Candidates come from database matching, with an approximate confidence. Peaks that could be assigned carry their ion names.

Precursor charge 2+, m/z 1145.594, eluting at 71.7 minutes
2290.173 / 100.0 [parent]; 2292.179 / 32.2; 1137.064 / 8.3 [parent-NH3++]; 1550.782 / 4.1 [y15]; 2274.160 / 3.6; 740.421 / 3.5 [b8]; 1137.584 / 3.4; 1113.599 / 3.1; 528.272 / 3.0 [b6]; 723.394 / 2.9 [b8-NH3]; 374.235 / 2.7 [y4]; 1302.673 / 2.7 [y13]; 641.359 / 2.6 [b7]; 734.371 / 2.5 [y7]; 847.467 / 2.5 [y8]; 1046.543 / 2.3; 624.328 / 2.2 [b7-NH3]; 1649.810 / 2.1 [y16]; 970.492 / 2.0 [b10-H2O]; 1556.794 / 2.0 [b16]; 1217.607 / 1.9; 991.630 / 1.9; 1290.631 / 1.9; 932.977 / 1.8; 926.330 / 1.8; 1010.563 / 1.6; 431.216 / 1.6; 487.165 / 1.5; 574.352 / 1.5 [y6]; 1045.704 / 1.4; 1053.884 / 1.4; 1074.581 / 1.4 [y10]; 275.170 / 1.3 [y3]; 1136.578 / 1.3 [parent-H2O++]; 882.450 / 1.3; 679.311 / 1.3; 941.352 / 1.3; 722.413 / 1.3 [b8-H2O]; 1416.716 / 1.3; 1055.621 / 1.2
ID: QATGAVLVTM[+15.9949]GGNQVLC[+57.0215]TVVGAK (90%)
Modifications: oxidation on M10 and carbamidomethylation on C17; Chemical formula: C96H168N28O32S2; Share of listed intensity explained: 69%; Bonds covered: 10 of 22; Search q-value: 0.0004; Measured neutral mass: 2289.173 Da; Order taken from the database: Q1-V6, T9-M10, G11-N13, Q14-V15, T18-V19, G21-K23

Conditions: Digestion was done with trypsin. The mass spectrometer used for acquisition was timsTOF Pro.